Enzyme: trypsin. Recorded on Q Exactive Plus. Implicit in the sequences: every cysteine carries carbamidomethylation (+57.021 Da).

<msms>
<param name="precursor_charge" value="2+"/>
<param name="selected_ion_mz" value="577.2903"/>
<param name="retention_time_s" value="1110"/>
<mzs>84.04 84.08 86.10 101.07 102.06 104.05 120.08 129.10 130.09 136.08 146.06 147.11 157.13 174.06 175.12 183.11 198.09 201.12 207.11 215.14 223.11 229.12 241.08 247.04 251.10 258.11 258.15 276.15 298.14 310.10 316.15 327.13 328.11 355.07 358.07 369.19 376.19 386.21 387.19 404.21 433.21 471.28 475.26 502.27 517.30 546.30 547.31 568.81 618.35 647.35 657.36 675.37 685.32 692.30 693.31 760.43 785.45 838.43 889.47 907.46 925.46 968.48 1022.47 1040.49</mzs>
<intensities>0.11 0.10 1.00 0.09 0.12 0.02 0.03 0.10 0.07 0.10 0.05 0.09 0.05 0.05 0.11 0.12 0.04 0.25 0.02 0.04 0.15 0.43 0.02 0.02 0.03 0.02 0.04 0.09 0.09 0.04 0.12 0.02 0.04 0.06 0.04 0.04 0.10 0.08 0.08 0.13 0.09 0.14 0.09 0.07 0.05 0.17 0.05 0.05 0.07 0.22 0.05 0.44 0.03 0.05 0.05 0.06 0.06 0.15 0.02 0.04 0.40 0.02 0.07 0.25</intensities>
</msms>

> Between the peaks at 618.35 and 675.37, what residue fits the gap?
Gap of 57.02 observed, consistent with residue mass 57.02 for glycine (G).

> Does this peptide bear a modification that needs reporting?
No, there is none to report.

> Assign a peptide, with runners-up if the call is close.
IDSYGTIQEK - 99%

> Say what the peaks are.
147.11 (y1), 276.15 (y2), 404.21 (y3), 517.30 (y4), 618.35 (y5), 675.37 (y6), 838.43 (y7), 925.46 (y8), 1040.49 (y9), 229.12 (b2), 316.15 (b3), 129.10 (y1-H2O), 130.09 (y1-NH3), 258.15 (y2-H2O), 386.21 (y3-H2O), 387.19 (y3-NH3), 657.36 (y6-H2O), 907.46 (y8-H2O), 1022.47 (y9-H2O), 298.14 (b3-H2O), 201.12 (a2), 215.14 (int TI), 223.11 (int SY-CO), 251.10 (int SY), 258.11 (int QE), 84.04 (imm E-H2O), 84.08 (imm K-NH3), 86.10 (imm L/I), 101.07 (imm Q), 102.06 (imm E), 136.08 (imm Y)

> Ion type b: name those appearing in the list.
b2 and b3.

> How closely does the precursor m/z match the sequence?
From the calculated m/z, 577.2904, an error of -0.2 ppm follows.

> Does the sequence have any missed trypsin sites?
Zero missed sites.